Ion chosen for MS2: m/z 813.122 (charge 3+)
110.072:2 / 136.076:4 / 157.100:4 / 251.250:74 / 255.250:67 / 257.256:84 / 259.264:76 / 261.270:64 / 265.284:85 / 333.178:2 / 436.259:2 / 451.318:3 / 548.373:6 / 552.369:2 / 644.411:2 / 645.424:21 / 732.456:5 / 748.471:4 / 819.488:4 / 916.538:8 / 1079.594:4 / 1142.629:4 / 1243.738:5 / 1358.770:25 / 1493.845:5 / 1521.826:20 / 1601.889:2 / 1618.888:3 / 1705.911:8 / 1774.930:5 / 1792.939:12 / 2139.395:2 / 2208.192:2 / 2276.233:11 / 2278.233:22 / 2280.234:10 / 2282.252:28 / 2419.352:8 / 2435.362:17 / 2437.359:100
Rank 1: (+304.21)-MLFK(+304.21)DDYPSSPPK(+304.21)
How sure: 0.99
Modified residues: a TMTpro tag on the N-terminus, a TMTpro tag on K4 and a TMTpro tag on K13; Calculated mass: 2436.3545 Da; Matched intensity: 29%; Bond coverage: 9 of 12; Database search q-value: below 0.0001; Neutral mass: 2436.344 Da; Stretches of unproven order: L2-D5
Assignments:
110.072:2 ? / 136.076:4 imm Y / 157.100:4 ? / 251.250:74 ? / 255.250:67 ? / 257.256:84 ? / 259.264:76 ? / 261.270:64 ? / 265.284:85 ? / 333.178:2 ? / 436.259:2 b1 / 451.318:3 y1 / 548.373:6 y2 / 552.369:2 ? / 644.411:2 ? / 645.424:21 y3 / 732.456:5 y4 / 748.471:4 ? / 819.488:4 y5 / 916.538:8 y6 / 1079.594:4 y7 / 1142.629:4 ? / 1243.738:5 b5 / 1358.770:25 b6 / 1493.845:5 ? / 1521.826:20 b7 / 1601.889:2 ? / 1618.888:3 b8 / 1705.911:8 b9 / 1774.930:5 b10-H2O / 1792.939:12 b10 / 2139.395:2 ? / 2208.192:2 ? / 2276.233:11 ? / 2278.233:22 ? / 2280.234:10 ? / 2282.252:28 ? / 2419.352:8 ? / 2435.362:17 ? / 2437.359:100 precursor

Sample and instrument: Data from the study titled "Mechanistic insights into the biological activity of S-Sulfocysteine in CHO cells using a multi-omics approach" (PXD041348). The sample was obtained from Cricetulus griseus. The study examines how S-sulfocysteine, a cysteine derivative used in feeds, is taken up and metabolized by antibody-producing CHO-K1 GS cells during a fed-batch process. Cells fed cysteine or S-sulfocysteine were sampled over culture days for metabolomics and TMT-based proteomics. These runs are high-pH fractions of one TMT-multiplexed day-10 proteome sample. Experimental condition: run type: fraction series; strain: CHO-K1 GS; material: cells; extract: tryptic peptides, high pH reversed-phase fraction; fraction: fraction 4. Digestion was done with trypsin. Instrument: timsTOF Pro.